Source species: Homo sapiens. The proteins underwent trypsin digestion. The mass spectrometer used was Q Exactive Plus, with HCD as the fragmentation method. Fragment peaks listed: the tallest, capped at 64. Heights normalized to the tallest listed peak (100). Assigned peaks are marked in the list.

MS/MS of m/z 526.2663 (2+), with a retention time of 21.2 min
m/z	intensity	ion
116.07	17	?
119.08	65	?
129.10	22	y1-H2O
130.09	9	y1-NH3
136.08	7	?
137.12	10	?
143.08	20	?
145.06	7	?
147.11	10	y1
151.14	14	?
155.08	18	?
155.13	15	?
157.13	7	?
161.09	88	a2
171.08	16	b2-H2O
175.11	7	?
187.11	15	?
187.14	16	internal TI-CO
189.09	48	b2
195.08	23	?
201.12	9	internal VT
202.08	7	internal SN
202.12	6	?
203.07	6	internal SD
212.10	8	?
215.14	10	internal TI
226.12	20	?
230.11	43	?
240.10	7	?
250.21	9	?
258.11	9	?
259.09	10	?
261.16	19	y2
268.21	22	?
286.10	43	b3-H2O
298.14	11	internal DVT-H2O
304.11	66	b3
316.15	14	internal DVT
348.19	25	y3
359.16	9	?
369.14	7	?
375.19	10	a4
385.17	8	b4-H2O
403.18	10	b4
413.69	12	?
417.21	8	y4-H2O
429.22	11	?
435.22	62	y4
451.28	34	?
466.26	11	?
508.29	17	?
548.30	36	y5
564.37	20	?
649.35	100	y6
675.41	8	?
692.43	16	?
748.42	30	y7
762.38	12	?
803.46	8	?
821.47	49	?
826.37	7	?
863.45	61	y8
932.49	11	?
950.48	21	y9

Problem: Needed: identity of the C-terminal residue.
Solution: Residue: lysine (K).

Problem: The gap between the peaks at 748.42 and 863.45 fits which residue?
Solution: Observed difference: 115.03. Matching residue: aspartate (D). Residue mass: 115.03.

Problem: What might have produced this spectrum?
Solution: TSDVTISSNK
Confidence in the match: almost certain

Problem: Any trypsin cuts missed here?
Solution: No missed cleavages.

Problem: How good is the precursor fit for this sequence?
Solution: Since the calculated m/z is 526.2669, the error works out to -1.2 ppm.

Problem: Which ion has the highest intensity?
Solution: The annotation at m/z 649.35 is y6, which stands for the last 6 residues (TISSNK), charge 1+.

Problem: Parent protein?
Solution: Nuclear receptor corepressor 1 (NCOR1, O75376), residues 1502 to 1511.